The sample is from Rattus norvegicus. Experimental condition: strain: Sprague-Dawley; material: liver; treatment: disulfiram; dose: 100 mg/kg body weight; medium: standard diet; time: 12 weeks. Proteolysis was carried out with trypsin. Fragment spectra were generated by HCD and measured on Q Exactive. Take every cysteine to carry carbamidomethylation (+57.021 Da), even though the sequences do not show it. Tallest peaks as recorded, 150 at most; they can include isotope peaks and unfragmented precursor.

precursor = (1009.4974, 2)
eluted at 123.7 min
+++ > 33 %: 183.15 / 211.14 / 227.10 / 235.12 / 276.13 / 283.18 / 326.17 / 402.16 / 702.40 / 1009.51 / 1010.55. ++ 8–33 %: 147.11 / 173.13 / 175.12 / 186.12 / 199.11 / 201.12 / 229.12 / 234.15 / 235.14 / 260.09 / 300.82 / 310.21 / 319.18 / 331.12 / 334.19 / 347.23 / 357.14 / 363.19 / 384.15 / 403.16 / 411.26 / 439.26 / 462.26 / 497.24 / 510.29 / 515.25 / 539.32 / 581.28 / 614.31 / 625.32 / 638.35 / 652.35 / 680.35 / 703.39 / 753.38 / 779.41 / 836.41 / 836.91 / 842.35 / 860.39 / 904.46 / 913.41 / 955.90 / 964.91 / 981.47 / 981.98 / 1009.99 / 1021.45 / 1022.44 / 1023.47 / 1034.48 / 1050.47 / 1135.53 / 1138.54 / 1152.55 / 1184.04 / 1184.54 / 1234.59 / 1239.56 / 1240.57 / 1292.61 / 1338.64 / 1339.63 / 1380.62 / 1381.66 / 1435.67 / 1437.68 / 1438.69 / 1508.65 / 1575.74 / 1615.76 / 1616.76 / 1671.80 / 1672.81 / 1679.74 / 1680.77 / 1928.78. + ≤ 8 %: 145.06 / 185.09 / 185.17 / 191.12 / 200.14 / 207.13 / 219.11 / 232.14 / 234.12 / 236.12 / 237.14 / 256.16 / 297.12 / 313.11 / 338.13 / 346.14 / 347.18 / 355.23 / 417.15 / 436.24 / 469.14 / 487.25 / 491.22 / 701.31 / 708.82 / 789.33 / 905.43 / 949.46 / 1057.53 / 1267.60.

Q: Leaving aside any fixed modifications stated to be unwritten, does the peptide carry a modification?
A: No modification to report.

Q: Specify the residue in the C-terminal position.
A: Lysine (K).

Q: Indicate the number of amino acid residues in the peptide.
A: Length: 18 residues.

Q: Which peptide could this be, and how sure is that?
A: AFGAPHVVEDEIDQYLSK - very high, 99%

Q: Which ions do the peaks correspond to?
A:
147.11 → y1
234.15 → y2
347.23 → y3
510.29 → y4
638.35 → y5
753.38 → y6
1239.56 → y10
1338.64 → y11
1437.68 → y12
836.41 → y14++
219.11 → b2
276.13 → b3
347.18 → b4
581.28 → b6
680.35 → b7
779.41 → b8
1152.55 → b11
1380.62 → b13
1671.80 → b15
191.12 → a2
319.18 → a4
334.19 → internal PHV
836.91 → y14++ iso1
1240.57 → y10 iso1
1438.69 → y12 iso1
1672.81 → b15 iso1
Probable co-eluting peptide: YASICQQNGLVPIVEPEVLPDGDHDLEHCQYVSEK (4+, m/z 1010.48): y3 363.19, y4 462.26, y5 625.32, y7 913.41, y8 1050.47, b10 1135.53, b11 1234.59